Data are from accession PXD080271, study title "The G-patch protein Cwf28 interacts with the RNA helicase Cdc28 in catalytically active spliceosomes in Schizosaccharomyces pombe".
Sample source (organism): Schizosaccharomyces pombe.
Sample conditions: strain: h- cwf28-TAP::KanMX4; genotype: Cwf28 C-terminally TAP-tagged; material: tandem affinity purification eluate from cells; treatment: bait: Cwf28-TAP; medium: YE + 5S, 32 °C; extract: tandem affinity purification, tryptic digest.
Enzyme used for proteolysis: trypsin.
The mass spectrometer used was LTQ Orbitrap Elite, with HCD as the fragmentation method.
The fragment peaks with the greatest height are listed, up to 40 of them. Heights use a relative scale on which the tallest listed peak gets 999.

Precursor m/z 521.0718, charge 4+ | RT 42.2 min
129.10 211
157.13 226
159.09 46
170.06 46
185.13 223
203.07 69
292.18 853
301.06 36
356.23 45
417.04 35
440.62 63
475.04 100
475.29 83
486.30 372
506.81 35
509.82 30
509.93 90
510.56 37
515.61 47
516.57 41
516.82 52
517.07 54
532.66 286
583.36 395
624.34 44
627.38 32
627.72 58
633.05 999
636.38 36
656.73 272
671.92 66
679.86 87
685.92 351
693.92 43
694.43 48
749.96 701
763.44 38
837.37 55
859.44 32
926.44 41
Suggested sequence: IAPRPVEAIRPAVKPPTIR (prob. 90%)
Chemical formula: C95H165N29O23
Monoisotopic mass: 2080.2633 Da
Mass error: -2.5 ppm
Order taken from the database: P3-E7, A8-A12, P16-R19
Peak labels: 157.13 a2, 185.13 b2, 292.18 y5++, 356.23 y6++, 475.04 y17++++, 475.29 y17++++ isotope, 486.30 y4, 516.57 p-H2O++++, 516.82 p-NH3++++, 517.07 p-NH3++++ isotope, 532.66 b15+++, 583.36 y5, 627.38 b12-H2O++, 633.05 y17+++, 636.38 b12++, 656.73 y18+++, 685.92 b13++, 694.43 p+++, 749.96 b14++, 763.44 b7